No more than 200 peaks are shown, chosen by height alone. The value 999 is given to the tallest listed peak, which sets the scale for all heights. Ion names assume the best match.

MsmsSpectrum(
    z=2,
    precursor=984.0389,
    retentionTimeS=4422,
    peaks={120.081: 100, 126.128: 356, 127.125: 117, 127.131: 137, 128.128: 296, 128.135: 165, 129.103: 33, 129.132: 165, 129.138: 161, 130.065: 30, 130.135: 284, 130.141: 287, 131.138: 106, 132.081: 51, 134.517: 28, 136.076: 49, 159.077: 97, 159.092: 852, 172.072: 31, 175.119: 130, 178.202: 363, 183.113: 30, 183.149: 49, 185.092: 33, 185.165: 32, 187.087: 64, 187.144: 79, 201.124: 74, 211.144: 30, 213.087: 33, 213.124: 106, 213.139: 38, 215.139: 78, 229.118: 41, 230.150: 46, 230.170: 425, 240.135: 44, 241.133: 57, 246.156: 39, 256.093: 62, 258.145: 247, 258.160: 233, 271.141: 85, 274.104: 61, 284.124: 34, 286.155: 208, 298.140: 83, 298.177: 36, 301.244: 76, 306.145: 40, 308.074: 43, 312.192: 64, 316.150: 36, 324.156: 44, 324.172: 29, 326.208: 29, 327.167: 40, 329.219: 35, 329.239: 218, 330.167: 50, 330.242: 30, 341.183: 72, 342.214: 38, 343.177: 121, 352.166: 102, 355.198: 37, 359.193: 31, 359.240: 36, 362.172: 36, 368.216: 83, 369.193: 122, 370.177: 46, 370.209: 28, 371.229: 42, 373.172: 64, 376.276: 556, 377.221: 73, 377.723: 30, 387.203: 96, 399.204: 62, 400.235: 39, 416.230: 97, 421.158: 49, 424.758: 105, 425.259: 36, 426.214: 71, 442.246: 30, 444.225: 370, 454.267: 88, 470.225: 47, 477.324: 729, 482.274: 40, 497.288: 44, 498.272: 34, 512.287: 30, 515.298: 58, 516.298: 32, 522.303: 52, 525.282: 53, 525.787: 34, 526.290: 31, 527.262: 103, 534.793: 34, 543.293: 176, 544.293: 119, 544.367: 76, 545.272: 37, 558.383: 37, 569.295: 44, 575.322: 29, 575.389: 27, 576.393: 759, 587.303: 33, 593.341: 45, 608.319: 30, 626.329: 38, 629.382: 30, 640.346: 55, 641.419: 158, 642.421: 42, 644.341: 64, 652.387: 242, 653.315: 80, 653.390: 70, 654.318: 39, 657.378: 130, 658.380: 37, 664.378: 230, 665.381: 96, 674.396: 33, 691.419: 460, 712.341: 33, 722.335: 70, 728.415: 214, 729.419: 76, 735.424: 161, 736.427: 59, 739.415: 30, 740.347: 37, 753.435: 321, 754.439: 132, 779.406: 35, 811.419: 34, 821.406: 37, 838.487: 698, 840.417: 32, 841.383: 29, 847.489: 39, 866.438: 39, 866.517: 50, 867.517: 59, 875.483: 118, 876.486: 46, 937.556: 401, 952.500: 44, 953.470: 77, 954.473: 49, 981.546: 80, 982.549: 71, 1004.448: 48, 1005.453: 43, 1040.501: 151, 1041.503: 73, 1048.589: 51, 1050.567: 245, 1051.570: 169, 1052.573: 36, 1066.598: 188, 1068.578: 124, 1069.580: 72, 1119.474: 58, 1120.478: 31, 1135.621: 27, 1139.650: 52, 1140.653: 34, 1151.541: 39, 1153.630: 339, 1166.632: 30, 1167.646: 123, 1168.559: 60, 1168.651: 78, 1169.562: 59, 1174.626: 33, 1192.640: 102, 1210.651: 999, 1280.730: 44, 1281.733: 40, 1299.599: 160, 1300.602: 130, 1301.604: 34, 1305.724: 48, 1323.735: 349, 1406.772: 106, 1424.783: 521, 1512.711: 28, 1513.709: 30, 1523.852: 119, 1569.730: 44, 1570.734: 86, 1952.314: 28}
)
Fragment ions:
m/z 376.276: y1 +K[TMT6plex]
m/z 477.324: y2 +T
m/z 576.393: y3 +V
m/z 691.419: y4 +D
m/z 838.487: y5 +F
m/z 937.556: y6 +V
m/z 1066.598: y7 +E
m/z 1153.630: y8 +S
m/z 1210.651: y9 +G
m/z 1323.735: y10 +L
m/z 1424.783: y11 +T
m/z 1523.852: y12 +V
m/z 159.077: b2 +TG
m/z 258.145: b3 +V
m/z 444.225: b4 +W
m/z 543.293: b5 +V
m/z 644.341: b6 +T
m/z 558.383: y3-H2O
m/z 674.396: y4-NH3
m/z 1048.589: y7-H2O
m/z 1135.621: y8-H2O
m/z 1192.640: y9-H2O
m/z 1305.724: y10-H2O
m/z 1406.772: y11-H2O
m/z 240.135: b3-H2O
m/z 426.214: b4-H2O
m/z 525.282: b5-H2O
m/z 626.329: b6-H2O
m/z 739.415: b7-H2O
m/z 230.150: a3
m/z 416.230: a4
m/z 515.298: a5
m/z 183.113: int VT-H2O
m/z 187.144: int TL-CO
m/z 201.124: int VT
m/z 215.139: int TL
m/z 229.118: int EV
m/z 256.093: int GSE-H2O
m/z 258.160: int VW-CO
m/z 274.104: int GSE
m/z 286.155: int VW
m/z 298.140: int SEV-H2O
m/z 316.150: int SEV
m/z 343.177: int GVW
m/z 359.193: int TLGS
m/z 362.172: int VFD
m/z 369.193: int WVT-H2O
m/z 371.229: int VTLG
m/z 373.172: int GSEV
m/z 387.203: int WVT
m/z 442.246: int GVWV
m/z 120.081: imm. F
m/z 159.092: imm. W
m/z 230.170: tag ion
m/z 126.128: tag reporter
m/z 127.125: tag reporter
m/z 127.131: tag reporter
m/z 128.128: tag reporter
m/z 128.135: tag reporter
m/z 129.132: tag reporter
m/z 129.138: tag reporter
m/z 130.135: tag reporter
m/z 130.141: tag reporter
m/z 131.138: tag reporter
m/z 516.298: a5 iso1
m/z 526.290: b5-H2O iso1
m/z 544.293: b5 iso1
Possible identities: {"TGVWVTLGSEVFDVTK[TMT6plex]": "99%"}
Modified residues: a TMT 6/10/11-plex tag on K16 | Elemental formula: C88[13C]4H144N19[15N]O27 | Calculated monoisotopic mass: 1966.0614 Da | Error: +0.9 ppm | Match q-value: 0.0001 | From protein: Sulfite oxidase, mitochondrial (Suox, Q8R086) | Protein positions: 99-114 | Species: Mus musculus | Observed mass: 1966.063 Da | Order not fixed by the main ion series: T1-G2

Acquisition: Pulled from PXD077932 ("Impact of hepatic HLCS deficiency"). Species: Mus musculus. Recorded for this sample: run type: fraction series; material: liver; genotype: Hlcs floxed; time: 24 h fasted; tmt mix: eGFP-injected control and iCre-injected Hlcs liver knockout; fraction: 4. Peptides were produced with trypsin as the protease. MS/MS on Orbitrap Fusion Lumos, fragmentation by HCD.